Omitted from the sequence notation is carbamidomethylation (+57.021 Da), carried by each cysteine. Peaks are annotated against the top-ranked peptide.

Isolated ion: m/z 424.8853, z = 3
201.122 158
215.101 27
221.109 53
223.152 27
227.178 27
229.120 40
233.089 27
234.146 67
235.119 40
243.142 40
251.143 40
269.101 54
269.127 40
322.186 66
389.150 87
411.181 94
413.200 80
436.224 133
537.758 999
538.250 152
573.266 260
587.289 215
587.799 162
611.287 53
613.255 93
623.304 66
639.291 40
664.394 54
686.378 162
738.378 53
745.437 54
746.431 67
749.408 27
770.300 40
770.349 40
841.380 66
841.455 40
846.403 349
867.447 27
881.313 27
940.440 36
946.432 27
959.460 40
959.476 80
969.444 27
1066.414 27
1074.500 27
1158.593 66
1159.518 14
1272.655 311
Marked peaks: {"y2 +SK": 234.146, "y4 +MA": 436.224, "y6 +LH": 686.378, "y7 +C": 846.403, "y8 +L": 959.476, "y9 +D": 1074.500, "y9++": 537.758, "b5": 587.289, "p": 1272.655, "int. VD": 215.101, "int. DL": 229.120, "int. DLC": 389.150, "int. CLH": 411.181}
Proposed sequence: VVDLCLHMASK, 0.99
Modifications: only the fixed ones; Precursor error: -2.0 ppm; Explained intensity: 54%; Backbone bonds with an ion: 6 of 10; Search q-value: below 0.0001; Observed mass: 1271.634 Da

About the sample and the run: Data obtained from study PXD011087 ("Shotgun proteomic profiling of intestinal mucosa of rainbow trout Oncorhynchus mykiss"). Biological source: Oncorhynchus mykiss. Experimental condition: material: posterior intestinal mucosa; treatment: Yersinia ruckeri biotype 1 (CSF007-82) bath exposure; time: 3 days post exposure; extract: FASP tryptic digest. The digesting enzyme was trypsin. The spectra were recorded on TripleTOF 5600.